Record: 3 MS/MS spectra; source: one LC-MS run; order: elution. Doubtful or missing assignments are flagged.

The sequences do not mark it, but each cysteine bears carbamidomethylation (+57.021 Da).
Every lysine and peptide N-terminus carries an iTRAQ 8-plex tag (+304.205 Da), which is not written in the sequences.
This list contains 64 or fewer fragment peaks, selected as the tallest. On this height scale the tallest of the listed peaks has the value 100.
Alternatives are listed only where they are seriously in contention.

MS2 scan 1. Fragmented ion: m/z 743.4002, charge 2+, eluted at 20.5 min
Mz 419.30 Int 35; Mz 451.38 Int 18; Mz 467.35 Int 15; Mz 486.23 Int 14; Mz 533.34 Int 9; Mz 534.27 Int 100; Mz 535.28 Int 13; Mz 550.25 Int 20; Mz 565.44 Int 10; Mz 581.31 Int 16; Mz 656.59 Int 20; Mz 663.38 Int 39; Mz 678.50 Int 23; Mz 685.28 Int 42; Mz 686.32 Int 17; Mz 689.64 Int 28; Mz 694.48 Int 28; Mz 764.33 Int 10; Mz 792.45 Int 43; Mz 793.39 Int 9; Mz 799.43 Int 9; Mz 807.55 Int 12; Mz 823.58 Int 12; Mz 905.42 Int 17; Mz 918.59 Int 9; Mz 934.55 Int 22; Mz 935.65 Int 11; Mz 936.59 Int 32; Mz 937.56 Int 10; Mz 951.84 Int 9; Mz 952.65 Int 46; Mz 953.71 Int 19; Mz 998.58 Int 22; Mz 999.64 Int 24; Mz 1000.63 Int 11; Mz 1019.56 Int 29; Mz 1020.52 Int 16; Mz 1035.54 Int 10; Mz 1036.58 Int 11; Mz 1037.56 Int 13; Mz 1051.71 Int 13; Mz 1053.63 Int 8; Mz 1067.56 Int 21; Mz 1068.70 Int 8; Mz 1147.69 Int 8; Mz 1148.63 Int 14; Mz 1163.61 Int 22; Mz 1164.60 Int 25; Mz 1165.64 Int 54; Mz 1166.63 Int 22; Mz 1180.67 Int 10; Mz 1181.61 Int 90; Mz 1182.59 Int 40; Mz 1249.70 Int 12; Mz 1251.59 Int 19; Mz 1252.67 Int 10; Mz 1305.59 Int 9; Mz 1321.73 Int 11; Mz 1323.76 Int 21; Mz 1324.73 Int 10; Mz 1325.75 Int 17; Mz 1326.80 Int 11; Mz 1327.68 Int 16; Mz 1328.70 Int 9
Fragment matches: none
Interpretation: none found

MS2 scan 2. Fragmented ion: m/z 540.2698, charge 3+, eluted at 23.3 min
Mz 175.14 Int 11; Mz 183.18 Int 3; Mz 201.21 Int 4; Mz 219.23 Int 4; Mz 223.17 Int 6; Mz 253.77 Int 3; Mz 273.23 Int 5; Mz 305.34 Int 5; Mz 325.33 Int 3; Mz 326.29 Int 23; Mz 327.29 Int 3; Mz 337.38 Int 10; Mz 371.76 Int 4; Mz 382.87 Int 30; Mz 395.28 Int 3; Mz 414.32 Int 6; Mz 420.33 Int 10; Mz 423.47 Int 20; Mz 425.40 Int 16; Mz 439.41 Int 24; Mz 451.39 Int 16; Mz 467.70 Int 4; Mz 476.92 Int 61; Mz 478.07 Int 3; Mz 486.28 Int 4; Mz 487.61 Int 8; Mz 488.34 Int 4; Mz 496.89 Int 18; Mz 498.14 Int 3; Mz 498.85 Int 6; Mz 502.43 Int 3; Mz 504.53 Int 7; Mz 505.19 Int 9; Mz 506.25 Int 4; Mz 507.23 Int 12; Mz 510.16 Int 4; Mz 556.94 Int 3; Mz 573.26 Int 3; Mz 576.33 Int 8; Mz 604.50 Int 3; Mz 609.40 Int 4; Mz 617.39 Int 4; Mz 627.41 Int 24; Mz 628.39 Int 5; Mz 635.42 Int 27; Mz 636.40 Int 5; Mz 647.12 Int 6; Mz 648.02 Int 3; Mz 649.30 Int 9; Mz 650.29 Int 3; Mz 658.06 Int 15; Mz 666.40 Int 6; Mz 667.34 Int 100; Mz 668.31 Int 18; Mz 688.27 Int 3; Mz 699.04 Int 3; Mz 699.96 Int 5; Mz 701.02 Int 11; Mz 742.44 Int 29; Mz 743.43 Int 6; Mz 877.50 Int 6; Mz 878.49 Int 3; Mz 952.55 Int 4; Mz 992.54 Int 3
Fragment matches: none
Interpretation: none found

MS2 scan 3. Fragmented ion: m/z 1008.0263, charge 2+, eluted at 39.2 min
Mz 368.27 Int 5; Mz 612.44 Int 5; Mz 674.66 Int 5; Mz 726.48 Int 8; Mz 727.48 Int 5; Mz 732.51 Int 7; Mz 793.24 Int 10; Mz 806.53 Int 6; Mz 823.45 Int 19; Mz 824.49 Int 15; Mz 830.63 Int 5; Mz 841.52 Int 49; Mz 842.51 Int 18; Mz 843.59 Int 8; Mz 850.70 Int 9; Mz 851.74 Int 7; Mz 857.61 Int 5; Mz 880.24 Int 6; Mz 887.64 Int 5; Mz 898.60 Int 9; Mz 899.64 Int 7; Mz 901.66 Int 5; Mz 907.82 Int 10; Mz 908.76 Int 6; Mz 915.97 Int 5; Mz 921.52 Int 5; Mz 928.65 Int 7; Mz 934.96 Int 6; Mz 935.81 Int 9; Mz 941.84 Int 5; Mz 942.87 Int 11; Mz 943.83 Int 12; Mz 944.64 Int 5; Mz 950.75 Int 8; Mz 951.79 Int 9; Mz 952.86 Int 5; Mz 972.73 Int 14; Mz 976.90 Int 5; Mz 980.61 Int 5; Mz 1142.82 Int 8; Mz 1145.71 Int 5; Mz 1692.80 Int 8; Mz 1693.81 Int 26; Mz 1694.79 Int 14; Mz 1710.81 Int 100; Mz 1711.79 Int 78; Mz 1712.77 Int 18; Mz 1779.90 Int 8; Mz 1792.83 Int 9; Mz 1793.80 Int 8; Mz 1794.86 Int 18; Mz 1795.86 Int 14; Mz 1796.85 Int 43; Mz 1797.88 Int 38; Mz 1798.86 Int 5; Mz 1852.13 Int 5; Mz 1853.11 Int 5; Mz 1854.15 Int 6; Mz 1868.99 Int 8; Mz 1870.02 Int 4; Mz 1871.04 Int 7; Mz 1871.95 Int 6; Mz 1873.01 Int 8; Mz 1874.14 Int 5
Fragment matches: none
Interpretation: no peptide assigned

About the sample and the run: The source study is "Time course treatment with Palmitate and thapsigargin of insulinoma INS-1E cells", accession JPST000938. Sample species: Rattus rattus. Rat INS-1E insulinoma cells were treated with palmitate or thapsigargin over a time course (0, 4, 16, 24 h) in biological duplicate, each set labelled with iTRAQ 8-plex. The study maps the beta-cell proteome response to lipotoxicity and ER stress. Proteins were proteolysed with trypsin. Spectra were acquired by CID fragmentation; the instrument was LTQ Orbitrap Velos. Expect fragment mass errors of up to 0.5 m/z.